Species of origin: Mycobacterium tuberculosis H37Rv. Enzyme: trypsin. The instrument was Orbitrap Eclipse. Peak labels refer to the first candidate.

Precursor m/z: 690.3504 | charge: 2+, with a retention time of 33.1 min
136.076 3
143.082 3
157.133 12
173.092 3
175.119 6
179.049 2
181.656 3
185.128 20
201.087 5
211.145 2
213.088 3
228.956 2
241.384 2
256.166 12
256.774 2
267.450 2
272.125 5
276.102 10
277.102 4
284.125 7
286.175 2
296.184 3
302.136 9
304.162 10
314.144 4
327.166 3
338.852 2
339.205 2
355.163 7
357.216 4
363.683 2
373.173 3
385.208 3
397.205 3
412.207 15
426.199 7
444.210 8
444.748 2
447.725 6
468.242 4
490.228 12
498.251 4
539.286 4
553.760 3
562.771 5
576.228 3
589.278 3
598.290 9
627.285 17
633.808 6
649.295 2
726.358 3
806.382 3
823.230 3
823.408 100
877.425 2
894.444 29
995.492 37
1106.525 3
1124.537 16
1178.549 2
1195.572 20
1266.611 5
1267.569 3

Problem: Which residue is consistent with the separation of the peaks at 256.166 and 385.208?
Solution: The interval measures 129.042 and matches glutamate (E), residue mass 129.043.

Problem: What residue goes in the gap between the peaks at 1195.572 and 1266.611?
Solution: For a gap of 71.039, the match is alanine (A), with residue mass 71.037.

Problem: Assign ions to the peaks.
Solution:
* 175.119 = y1
* 304.162 = y2
* 490.228 = y4
* 627.285 = y5
* 726.358 = y6
* 363.683 = y6²⁺
* 823.408 = y7
* 412.207 = y7²⁺
* 894.444 = y8
* 447.725 = y8²⁺
* 995.492 = y9
* 498.251 = y9²⁺
* 1124.537 = y10
* 562.771 = y10²⁺
* 1195.572 = y11
* 598.290 = y11²⁺
* 1266.611 = y12
* 633.808 = y12²⁺
* 185.128 = b2
* 256.166 = b3
* 385.208 = b4
* 355.163 = y6-NH3²⁺
* 806.382 = y7-NH3
* 877.425 = y8-NH3
* 1106.525 = y10-H2O
* 1178.549 = y11-NH3
* 589.278 = y11-H2O²⁺
* 468.242 = b5-H2O
* 539.286 = b6-H2O
* 157.133 = a2
* 357.216 = a4
* 143.082 = AA internal
* 173.092 = TA internal
* 201.087 = AE internal
* 272.125 = AAE internal
* 284.125 = AET-H2O internal
* 302.136 = AET internal
* 373.173 = AAET internal
* 649.295 = PVHGEE internal

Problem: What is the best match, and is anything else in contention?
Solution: IAAETAPVHGEER
Est. probability: 0.99

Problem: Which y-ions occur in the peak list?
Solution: y1, y2, y4, y5, y6, y7, y8, y9, y10, y11 and y12.

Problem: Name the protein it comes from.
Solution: Putative S-adenosyl-L-methionine-dependent methyltransferase Rv0146 (Rv0146, P9WFJ3), residues 214 to 226.